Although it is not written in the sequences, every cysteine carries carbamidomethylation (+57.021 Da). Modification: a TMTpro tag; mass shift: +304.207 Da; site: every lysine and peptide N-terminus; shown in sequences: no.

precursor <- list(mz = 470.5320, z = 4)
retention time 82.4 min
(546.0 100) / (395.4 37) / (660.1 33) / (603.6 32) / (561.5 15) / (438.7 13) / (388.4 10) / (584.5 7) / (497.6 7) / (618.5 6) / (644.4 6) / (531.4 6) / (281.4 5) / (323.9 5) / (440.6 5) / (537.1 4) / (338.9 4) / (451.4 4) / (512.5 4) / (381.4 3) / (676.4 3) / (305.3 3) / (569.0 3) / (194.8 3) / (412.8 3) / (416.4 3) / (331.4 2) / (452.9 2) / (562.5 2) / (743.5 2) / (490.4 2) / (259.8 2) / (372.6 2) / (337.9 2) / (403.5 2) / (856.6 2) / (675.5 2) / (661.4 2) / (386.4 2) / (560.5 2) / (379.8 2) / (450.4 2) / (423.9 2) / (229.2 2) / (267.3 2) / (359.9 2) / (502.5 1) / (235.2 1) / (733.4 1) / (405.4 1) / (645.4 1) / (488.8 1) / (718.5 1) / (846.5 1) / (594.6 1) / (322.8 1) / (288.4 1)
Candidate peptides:
1) LIQFLQASITERR, fairly high
Mass error: -1.2 ppm
Matched intensity: 26%
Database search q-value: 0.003
Organism: Homo sapiens
Measured neutral mass: 1878.099 Da
Order taken from the database: L1-I2, Q3-A7, T10-R13
Matched peaks: 281.4 y4 2+, 381.4 y6 2+, 531.4 b2, 561.5 y4, 562.5 y4 isotope, 603.6 b8 2+, 660.1 b9 2+

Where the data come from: Origin (species): Homo sapiens. Proteome integral solubility alteration (PISA) thermal stability assays were used to find proteins whose thermostability changes with calcium, across human cell lysate, yeast lysate and mouse mitochondria. In these runs, HEK293T lysates treated with EGTA, calcium, magnesium or calcium plus magnesium were heated over a 42-62 °C gradient, and the soluble fractions were TMTpro-multiplexed and fractionated. Conditions of this sample: strain: HEK293T; material: cell lysate, soluble fraction after heating; treatment: thermal gradient 42-62 °C (PISA); fraction: 3. enzyme=trypsin. Fragmentation was carried out by CID, with Orbitrap Eclipse as the instrument. Low-resolution MS/MS; allow 0.5 m/z on fragment masses.